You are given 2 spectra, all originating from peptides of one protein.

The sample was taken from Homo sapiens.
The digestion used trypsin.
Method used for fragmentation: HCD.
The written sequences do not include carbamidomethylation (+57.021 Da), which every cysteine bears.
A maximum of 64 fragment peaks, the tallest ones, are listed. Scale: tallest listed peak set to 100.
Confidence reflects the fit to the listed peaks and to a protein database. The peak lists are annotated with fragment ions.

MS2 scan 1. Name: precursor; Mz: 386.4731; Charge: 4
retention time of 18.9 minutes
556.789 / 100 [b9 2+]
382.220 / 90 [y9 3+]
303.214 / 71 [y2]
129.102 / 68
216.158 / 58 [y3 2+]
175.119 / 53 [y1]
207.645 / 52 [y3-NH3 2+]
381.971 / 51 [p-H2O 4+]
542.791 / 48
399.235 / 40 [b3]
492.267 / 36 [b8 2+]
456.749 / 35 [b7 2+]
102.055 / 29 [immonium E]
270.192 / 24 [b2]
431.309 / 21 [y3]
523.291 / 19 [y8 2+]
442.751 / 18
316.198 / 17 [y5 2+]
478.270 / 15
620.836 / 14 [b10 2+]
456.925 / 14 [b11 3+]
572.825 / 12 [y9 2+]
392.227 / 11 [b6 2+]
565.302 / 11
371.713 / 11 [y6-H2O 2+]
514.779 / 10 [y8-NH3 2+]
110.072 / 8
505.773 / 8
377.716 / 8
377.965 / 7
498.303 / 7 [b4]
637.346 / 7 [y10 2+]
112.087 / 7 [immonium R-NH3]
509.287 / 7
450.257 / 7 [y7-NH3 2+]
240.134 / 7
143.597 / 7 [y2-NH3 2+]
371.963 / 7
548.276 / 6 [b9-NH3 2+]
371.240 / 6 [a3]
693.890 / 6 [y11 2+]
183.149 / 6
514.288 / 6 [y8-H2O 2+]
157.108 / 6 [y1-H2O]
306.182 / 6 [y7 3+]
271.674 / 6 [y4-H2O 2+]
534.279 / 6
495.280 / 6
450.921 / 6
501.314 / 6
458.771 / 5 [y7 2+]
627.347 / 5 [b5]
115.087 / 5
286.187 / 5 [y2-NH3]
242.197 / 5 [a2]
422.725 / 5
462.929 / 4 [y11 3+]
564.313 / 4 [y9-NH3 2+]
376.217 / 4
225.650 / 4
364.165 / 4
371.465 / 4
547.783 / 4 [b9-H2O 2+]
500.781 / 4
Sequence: RLEVEREAEKKR 0.99

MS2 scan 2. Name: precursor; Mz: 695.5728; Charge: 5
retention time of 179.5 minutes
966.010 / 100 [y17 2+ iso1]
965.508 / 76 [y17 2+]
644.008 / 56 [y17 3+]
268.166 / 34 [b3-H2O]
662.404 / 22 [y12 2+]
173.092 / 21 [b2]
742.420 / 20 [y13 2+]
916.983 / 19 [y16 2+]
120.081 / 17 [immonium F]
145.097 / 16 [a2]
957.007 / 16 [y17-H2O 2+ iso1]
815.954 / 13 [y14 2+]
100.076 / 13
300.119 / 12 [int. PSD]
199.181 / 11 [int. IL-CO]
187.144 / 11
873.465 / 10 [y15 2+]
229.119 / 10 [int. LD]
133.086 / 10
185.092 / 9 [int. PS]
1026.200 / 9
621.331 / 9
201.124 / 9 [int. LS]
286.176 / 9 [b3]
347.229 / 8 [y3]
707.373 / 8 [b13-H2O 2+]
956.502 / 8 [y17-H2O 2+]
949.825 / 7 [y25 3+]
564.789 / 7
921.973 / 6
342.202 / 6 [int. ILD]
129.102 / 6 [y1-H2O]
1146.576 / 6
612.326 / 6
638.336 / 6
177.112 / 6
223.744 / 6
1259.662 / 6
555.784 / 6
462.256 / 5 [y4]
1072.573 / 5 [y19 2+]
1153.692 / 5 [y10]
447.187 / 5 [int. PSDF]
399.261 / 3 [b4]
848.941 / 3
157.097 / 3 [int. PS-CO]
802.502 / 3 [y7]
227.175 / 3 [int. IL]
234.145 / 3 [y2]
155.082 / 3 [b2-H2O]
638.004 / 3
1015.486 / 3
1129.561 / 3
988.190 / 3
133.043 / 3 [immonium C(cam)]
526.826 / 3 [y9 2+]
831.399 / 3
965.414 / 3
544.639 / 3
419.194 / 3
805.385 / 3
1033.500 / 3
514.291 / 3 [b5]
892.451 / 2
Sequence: ATILDLSCNKLTTLPSDFCGLTHLVKLDLSK 0.99

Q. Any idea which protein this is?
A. Leucine-rich repeat-containing protein 59 (LRRC59, Q96AG4).

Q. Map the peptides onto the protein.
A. ATILDLSCNKLTTLPSDFCGLTHLVKLDLSK (41-71), RLEVEREAEKKR (162-173).

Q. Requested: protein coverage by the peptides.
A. In residues: 43 of 307, or 14%.